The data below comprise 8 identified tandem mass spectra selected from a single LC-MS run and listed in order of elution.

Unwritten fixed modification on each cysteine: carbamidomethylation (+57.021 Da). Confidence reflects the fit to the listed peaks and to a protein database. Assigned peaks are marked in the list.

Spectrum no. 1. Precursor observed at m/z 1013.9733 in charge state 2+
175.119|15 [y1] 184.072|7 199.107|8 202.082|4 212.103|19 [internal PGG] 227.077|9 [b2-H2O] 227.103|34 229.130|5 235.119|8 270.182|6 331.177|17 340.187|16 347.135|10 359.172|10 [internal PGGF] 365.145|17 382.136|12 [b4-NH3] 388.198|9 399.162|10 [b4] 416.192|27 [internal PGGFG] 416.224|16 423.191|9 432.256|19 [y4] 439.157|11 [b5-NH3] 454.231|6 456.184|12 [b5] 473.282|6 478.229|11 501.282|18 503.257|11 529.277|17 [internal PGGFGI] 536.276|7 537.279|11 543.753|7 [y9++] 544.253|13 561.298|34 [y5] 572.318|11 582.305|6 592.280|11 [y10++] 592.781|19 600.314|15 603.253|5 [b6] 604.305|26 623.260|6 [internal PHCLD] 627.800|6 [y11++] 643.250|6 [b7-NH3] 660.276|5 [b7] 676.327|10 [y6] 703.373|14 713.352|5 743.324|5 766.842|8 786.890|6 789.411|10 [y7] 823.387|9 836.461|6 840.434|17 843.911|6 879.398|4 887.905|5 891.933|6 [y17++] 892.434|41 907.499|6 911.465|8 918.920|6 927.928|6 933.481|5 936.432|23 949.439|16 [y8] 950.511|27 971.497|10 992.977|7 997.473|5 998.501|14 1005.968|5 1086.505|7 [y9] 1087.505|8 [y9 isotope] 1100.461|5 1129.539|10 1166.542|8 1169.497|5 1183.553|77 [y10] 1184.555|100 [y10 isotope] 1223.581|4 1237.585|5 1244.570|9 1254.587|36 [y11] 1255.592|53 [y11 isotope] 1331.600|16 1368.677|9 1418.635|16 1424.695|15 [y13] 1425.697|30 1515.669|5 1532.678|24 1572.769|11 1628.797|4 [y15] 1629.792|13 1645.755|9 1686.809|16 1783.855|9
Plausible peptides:
* [+43.0058]-SNPGGFGIAPHCLDEGTVR (prob. 99%)
PTMs: carbamylation on the N-terminus; Mass error: -0.3 ppm; Bonds covered: 14 of 18; From protein: Centromere protein V (CENPV, Q7Z7K6); Precursor neutral mass: 2025.932 Da

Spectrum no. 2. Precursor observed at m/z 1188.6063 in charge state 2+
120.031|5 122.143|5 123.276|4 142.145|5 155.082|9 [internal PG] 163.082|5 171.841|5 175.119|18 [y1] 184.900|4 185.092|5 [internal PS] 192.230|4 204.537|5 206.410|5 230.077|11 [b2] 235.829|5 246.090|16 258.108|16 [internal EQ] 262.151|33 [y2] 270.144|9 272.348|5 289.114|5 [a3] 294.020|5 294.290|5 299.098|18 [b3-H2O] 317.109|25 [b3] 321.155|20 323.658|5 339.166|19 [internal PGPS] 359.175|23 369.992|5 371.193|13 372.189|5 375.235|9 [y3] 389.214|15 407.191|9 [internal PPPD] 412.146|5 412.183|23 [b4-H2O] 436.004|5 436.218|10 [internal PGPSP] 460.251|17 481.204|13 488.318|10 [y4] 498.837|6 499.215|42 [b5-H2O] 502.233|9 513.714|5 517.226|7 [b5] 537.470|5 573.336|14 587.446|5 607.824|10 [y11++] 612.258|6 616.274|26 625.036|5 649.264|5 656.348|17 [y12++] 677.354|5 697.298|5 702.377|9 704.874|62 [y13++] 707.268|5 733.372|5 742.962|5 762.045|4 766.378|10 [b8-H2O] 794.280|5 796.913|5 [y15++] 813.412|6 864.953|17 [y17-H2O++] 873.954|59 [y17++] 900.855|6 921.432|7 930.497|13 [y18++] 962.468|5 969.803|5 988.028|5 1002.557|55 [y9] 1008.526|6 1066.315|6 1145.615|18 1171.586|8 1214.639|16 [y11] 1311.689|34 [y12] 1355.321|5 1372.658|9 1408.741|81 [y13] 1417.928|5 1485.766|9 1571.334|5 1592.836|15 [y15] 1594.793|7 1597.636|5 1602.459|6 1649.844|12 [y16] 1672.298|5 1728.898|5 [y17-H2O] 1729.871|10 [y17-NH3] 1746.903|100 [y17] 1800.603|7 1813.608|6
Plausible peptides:
* [+43.0058]-GESLSLPGPSPPPDGTEQVIISR (prob. 99%)
PTMs: carbamylation on the N-terminus; Mass error: +0.5 ppm; Bonds covered: 14 of 22; From protein: Protein Niban 1 (NIBAN1, Q9BZQ8); Precursor neutral mass: 2375.198 Da

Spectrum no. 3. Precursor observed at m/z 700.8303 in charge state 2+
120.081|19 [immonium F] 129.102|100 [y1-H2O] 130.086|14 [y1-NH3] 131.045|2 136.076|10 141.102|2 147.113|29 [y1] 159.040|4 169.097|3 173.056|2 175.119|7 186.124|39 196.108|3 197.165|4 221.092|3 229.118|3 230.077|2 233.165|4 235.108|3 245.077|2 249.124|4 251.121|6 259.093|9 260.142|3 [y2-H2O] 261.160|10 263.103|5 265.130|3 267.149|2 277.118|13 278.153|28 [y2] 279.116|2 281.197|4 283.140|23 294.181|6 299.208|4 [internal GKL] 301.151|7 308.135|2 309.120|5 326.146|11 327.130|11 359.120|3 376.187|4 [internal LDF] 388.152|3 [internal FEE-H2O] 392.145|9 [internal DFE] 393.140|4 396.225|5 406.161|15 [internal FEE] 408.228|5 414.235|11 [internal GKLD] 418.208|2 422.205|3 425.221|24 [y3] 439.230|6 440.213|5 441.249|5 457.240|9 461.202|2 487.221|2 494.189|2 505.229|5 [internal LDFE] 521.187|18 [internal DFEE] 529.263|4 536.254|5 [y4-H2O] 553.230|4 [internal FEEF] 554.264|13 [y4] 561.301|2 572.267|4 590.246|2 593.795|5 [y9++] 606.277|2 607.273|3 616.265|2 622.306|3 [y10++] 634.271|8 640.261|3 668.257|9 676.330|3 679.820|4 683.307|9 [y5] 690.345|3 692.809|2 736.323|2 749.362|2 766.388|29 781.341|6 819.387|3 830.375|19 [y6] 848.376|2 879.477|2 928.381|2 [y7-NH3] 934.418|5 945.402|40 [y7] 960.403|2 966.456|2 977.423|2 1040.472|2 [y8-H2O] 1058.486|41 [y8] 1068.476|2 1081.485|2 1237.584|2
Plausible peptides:
* [+42.0106]-DGKLDFEEFMK (prob. 90%)
PTMs: acetylation on the N-terminus; Mass error: +9.3 ppm; Bonds covered: 10 of 10; From protein: Mitochondrial adenyl nucleotide antiporter SLC25A24 (SLC25A24, Q6NUK1); Precursor neutral mass: 1399.646 Da

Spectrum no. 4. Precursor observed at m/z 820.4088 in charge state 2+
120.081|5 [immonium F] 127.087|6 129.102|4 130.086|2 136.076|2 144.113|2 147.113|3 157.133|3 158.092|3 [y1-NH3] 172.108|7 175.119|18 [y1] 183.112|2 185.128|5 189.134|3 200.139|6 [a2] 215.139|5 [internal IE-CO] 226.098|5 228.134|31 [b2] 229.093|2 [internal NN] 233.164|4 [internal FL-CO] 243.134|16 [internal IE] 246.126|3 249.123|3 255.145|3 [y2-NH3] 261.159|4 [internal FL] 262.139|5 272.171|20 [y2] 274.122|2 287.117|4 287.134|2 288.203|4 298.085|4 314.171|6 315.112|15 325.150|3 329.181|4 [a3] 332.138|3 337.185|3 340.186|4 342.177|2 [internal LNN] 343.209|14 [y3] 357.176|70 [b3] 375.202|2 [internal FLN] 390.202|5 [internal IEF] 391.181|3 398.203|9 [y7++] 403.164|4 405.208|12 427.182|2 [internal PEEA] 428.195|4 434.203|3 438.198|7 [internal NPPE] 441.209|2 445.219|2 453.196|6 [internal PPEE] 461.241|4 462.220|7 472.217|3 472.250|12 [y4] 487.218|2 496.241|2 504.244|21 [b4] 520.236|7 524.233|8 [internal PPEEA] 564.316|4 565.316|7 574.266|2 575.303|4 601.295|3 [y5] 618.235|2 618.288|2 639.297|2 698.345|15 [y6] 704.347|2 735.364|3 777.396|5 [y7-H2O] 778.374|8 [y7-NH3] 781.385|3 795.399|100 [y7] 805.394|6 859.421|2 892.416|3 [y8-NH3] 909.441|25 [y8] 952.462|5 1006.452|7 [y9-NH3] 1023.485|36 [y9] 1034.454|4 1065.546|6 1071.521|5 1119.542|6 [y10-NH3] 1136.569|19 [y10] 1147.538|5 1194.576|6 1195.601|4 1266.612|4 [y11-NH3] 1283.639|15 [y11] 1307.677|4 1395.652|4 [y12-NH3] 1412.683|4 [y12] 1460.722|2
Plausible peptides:
* [+43.0058]-AIEFLNNPPEEAPR (prob. 99%)
PTMs: carbamylation on the N-terminus; Mass error: +1.7 ppm; Bonds covered: 12 of 13; From protein: La-related protein 7 (LARP7, Q4G0J3); Precursor neutral mass: 1638.803 Da

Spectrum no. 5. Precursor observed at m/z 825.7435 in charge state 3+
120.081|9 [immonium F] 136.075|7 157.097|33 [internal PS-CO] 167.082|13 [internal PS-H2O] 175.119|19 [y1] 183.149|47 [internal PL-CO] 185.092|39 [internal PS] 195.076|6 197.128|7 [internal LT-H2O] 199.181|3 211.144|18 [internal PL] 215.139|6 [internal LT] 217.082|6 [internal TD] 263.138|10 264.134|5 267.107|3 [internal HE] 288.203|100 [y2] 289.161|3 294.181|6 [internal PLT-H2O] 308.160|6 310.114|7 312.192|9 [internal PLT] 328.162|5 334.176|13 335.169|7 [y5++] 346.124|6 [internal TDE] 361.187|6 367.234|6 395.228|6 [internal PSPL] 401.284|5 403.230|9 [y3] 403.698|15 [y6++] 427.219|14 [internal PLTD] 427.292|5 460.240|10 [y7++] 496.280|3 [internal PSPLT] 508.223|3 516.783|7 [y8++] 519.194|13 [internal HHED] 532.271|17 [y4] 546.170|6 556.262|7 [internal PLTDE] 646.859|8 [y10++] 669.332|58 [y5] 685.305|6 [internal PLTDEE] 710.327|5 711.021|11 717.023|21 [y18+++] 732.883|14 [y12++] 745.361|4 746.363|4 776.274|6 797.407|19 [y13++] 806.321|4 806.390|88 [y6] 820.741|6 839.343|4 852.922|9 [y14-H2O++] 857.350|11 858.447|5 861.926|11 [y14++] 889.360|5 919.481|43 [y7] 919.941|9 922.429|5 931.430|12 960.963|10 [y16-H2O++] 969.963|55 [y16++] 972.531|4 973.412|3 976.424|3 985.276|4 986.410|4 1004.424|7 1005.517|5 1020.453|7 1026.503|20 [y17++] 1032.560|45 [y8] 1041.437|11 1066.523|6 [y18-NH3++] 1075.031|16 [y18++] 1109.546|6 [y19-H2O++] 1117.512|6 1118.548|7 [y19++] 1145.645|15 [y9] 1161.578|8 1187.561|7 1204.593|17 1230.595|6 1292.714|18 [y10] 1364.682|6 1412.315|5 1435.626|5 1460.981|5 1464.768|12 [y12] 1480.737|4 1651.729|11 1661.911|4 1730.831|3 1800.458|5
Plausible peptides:
* [+43.0058]-VPSPLTDEEGDFILIHHEDLR (prob. 99%)
PTMs: carbamylation on the N-terminus; Mass error: +0.4 ppm; Bonds covered: 17 of 20; From protein: Coiled-coil and C2 domain-containing protein 1B (CC2D1B, Q5T0F9); Precursor neutral mass: 2474.209 Da

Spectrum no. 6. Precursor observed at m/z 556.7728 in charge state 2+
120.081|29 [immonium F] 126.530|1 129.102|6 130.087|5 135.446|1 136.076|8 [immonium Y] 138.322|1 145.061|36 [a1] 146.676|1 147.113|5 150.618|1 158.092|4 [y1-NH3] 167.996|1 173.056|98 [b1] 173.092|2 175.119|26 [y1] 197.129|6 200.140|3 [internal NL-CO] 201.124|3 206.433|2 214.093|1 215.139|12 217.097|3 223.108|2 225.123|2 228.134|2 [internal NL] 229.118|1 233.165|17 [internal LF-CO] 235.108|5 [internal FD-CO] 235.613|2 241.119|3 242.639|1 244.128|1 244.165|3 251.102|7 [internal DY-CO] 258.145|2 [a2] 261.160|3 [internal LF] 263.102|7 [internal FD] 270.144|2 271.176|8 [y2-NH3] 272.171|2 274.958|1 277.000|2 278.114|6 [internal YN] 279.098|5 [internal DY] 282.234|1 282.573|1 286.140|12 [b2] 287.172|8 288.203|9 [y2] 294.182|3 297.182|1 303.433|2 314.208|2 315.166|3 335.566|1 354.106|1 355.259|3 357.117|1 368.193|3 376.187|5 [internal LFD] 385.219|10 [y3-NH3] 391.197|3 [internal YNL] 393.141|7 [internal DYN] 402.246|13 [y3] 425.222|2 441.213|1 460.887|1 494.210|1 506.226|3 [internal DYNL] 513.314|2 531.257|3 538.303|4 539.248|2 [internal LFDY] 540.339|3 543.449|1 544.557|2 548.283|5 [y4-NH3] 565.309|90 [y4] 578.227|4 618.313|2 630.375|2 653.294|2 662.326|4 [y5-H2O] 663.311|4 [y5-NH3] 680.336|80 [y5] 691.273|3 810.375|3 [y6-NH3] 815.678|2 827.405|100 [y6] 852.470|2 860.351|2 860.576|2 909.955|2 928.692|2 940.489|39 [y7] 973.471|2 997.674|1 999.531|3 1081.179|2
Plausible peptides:
* [+43.0058]-ELFDYNLR (prob. 99%)
PTMs: carbamylation on the N-terminus; Mass error: +1.1 ppm; Bonds covered: 7 of 7; From protein: E3 ubiquitin-protein ligase UBR4 (UBR4, Q5T4S7); Precursor neutral mass: 1111.531 Da

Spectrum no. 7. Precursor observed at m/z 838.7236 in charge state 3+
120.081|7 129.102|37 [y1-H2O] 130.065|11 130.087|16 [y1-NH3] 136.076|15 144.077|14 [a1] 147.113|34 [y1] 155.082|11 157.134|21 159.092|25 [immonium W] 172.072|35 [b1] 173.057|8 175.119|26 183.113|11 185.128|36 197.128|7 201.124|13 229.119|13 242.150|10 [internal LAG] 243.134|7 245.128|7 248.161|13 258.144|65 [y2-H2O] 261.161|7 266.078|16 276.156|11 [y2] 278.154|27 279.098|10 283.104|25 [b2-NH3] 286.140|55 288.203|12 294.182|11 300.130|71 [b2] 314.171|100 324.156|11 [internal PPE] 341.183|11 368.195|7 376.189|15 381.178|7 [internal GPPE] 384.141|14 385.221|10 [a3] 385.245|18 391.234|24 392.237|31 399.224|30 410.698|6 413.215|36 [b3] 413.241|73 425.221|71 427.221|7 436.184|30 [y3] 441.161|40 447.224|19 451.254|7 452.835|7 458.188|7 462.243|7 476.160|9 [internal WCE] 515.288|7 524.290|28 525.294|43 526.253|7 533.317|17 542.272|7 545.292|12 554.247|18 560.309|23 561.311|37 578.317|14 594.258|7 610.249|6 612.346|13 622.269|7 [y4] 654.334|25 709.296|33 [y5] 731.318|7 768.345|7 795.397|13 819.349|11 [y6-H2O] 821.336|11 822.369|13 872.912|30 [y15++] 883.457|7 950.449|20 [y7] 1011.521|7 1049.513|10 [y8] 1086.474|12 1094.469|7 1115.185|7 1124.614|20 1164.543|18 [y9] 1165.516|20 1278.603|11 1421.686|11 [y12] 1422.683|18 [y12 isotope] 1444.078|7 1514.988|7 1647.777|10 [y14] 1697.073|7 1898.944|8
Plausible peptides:
* [+43.0058]-QQLAGN[+0.9840]GGPPEGSLDVLQSWCEK (prob. 98%)
PTMs: carbamylation on the N-terminus and deamidation on N6; Mass error: -0.1 ppm; Bonds covered: 14 of 22; Precursor neutral mass: 2513.149 Da

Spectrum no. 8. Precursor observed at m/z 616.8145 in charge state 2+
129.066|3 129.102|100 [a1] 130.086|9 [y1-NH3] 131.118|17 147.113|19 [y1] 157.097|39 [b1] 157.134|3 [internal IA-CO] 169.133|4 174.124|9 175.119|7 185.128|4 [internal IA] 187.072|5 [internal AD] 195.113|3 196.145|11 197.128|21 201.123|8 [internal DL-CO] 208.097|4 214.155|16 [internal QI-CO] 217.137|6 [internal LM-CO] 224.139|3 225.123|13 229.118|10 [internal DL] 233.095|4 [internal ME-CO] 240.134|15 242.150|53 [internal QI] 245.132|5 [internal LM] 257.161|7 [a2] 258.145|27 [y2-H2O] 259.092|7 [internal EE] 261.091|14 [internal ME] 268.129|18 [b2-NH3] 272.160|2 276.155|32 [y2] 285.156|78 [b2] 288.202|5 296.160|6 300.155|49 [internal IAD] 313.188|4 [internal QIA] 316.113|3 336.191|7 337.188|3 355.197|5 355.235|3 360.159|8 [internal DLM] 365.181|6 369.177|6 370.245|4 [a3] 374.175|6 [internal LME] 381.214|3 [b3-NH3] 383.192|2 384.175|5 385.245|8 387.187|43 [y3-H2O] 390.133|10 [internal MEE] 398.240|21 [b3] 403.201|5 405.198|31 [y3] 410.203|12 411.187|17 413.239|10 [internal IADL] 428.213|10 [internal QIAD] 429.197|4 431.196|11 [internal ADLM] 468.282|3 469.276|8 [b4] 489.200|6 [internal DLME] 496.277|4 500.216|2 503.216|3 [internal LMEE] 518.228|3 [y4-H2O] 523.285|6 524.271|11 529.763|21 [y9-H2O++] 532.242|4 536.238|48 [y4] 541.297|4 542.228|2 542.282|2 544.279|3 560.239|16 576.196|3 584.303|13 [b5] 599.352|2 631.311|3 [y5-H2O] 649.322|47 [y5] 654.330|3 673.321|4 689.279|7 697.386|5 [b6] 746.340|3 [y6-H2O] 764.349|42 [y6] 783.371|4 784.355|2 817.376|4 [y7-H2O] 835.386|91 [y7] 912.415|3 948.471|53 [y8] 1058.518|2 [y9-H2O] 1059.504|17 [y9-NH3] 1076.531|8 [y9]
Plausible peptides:
* [+43.0058]-IQIADLMEEK (prob. 99%)
PTMs: carbamylation on the N-terminus; Mass error: +2.1 ppm; Bonds covered: 9 of 9; Precursor neutral mass: 1231.614 Da

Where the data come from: The sample derives from Homo sapiens. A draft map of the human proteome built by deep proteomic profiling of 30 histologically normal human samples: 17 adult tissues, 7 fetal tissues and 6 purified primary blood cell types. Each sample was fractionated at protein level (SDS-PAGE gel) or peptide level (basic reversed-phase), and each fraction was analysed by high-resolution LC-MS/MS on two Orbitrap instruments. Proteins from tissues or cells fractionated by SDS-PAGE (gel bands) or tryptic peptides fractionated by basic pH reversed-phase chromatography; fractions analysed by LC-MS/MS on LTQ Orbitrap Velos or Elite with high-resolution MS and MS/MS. Sample details: clinical group: histologically normal; time: adult; material: CD4+ T cells; extract: basic reversed-phase peptide fractionation; method: basic reversed-phase fractionation, LTQ Orbitrap Elite; fraction: 05. Proteins were proteolysed with trypsin. Fragmented by HCD.